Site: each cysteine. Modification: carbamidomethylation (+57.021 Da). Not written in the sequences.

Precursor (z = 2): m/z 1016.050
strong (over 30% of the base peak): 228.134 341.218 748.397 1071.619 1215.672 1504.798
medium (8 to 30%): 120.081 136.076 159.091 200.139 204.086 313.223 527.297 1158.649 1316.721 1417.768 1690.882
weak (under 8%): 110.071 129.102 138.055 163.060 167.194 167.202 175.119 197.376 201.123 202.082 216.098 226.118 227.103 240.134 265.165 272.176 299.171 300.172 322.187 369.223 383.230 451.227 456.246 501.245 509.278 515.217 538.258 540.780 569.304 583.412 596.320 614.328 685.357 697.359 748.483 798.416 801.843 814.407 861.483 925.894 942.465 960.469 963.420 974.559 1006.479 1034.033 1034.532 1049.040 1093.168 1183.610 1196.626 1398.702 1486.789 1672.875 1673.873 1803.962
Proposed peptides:
  NLLWSTTGSPLIPLSEFR (0.99)
Mods: none
Formula: C94H147N23O27
Explained intensity: 80%
Bonds covered: 15 of 17
Observed mass: 2030.085 Da
Residues the ladder does not order: N1-L2, P13-L14
Annotation:
- y1, 175.119
- y2, 322.187
- y3, 451.227
- y4, 538.258
- y6, 748.397
- y7, 861.483
- y8, 974.559
- y9, 1071.619
- y10, 1158.649
- y11, 1215.672
- y12, 1316.721
- y13, 1417.768
- y14, 1504.798
- y15, 1690.882
- y16, 1803.962
- b2, 228.134
- b3, 341.218
- b4, 527.297
- b5, 614.328
- b9, 960.469
- y14-H2O, 1486.789
- y15-H2O, 1672.875
- b5-H2O, 596.320
- b6-H2O, 697.359
- b7-H2O, 798.416
- b9-H2O, 942.465
- a2, 200.139
- a3, 313.223
- LS internal, 201.123
- LW-CO internal, 272.176
- LW internal, 300.172
- imm F, 120.081
- imm W, 159.091
- y15-H2O M+1, 1673.873

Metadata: Sample conditions: organism: Glycine max; material: soybean protein isolate; extract: alkaline extraction, acid precipitation, soluble at pH 7.2, ultrafiltration 3 kDa. The proteins had been digested by trypsin. For these measurements the instrument was Orbitrap Exploris 480 and fragmentation was done by HCD.